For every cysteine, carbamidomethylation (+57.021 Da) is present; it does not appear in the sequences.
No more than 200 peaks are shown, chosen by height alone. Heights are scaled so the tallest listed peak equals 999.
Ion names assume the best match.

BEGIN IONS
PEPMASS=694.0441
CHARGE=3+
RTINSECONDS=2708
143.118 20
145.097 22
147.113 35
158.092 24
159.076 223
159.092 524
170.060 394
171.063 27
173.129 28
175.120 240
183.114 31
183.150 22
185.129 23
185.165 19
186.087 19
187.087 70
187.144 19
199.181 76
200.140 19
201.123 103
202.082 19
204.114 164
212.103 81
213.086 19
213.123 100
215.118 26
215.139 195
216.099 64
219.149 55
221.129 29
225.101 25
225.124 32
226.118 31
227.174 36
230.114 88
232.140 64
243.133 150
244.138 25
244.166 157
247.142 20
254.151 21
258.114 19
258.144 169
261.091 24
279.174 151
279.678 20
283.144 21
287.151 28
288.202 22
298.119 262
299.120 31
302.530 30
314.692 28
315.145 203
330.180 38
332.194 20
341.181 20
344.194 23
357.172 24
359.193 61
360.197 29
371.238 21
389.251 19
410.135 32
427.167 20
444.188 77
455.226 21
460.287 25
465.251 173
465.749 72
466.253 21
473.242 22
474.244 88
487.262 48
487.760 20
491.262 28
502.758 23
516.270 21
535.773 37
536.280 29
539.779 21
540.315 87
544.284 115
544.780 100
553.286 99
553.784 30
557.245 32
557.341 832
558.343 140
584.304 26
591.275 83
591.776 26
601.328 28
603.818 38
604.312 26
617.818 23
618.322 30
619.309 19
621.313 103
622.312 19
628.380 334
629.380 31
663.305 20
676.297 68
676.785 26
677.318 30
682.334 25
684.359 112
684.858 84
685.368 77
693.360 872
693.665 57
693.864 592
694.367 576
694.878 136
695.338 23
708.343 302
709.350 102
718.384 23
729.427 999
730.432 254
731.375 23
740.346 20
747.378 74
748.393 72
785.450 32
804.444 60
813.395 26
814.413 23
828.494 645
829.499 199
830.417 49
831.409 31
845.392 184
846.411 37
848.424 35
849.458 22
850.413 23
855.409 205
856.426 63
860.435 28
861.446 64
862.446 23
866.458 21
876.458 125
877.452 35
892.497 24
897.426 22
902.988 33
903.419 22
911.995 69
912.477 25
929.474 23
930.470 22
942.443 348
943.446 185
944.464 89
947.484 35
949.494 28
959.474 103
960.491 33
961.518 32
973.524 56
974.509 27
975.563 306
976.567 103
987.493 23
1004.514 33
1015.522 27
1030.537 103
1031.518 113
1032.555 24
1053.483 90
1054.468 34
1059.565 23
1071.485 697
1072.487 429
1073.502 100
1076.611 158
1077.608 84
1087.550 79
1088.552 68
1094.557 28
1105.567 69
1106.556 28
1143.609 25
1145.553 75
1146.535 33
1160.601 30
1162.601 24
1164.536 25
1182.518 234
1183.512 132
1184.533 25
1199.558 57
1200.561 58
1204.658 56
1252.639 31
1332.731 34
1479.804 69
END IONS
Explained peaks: y1 +R = 175.120; y2 +L = 288.202; y3 +T = 389.251; y4 +A = 460.287; y5 +P = 557.341; y5++ = 279.174; y6 +A = 628.380; y6++ = 314.692; y7 +T = 729.427; y8 +V = 828.494; y9 +F = 975.563; y10 +T = 1076.611; y11 +Q = 1204.658; y12 +Q = 1332.731; y13 +F = 1479.804; y14++ +K = 804.444; b5 = 473.242; b6 +K = 601.328; b7 +F = 748.393; b8 +Q = 876.458; b9 +Q = 1004.514; b9++ = 502.758; b10 +T = 1105.567; b10++ = 553.286; b11 +F = 1252.639; y1-NH3 = 158.092; y3-H2O = 371.238; y5-NH3 = 540.315; y10-NH3 = 1059.565; b5-H2O = 455.226; b6-NH3 = 584.304; b7-NH3 = 731.375; b9-NH3 = 987.493; b10-H2O = 1087.550; b10-H2O++ = 544.284; b11-H2O++ = 617.818; SVA internal = 258.144; TAPA internal = 341.181; y5++ M+1 = 279.678; b10++ M+1 = 553.784; y5 M+1 = 558.343; b11-H2O++ M+1 = 618.322; y6 M+1 = 629.380; y7 M+1 = 730.432; y8 M+1 = 829.499; y9 M+1 = 976.567; y10 M+1 = 1077.608; b10-H2O M+1 = 1088.552
Interpretation: SSVAQKFQQTFVTAPATLR
ID confidence: very strong
Calculated mass: 2079.1113 Da
Mass error: -0.4 ppm
Share of listed intensity explained: 32%
Measured neutral mass: 2079.110 Da
Order not shown by the fragments: S1-Q5

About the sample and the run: The digest was prepared with trypsin. Run on Q Exactive HF.